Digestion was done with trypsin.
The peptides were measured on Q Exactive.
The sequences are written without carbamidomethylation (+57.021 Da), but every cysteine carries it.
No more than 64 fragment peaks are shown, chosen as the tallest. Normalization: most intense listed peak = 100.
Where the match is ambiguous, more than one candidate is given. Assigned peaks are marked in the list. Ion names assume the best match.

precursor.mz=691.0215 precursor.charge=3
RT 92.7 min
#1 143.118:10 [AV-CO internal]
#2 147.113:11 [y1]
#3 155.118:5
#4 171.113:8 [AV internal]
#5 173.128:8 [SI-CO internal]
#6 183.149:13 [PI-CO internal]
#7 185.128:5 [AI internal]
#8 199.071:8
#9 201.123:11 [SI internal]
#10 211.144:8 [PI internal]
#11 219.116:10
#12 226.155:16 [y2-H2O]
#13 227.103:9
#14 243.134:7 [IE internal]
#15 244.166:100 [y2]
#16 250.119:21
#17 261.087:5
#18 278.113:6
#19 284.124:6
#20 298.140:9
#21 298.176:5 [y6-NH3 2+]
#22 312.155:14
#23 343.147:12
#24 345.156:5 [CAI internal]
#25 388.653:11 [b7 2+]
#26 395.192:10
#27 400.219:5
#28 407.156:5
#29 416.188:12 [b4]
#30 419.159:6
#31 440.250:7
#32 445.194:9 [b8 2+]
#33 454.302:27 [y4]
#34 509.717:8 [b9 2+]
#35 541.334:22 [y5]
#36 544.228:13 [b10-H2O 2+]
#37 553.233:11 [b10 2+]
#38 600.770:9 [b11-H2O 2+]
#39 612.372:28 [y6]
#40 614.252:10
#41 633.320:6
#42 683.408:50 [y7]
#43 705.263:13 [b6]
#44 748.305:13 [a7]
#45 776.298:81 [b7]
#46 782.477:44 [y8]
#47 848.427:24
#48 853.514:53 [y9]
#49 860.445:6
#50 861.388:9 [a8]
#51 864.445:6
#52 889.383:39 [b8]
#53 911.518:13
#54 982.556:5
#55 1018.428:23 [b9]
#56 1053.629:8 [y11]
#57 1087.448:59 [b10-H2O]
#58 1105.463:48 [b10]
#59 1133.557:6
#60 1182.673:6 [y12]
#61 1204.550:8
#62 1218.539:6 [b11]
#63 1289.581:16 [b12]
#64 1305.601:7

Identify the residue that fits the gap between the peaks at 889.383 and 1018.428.
A gap of 129.045 fits glutamate (E), residue mass 129.043.

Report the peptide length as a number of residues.
A total of 20 residues.

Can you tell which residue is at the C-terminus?
K (lysine).

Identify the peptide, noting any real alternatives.
RGSDECAIESIAVAASPIPK 99%

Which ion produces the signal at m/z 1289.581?
m/z 1289.581 is assigned as b12, that is, the first 12 residues (RGSDECAIESIA), charge 1+.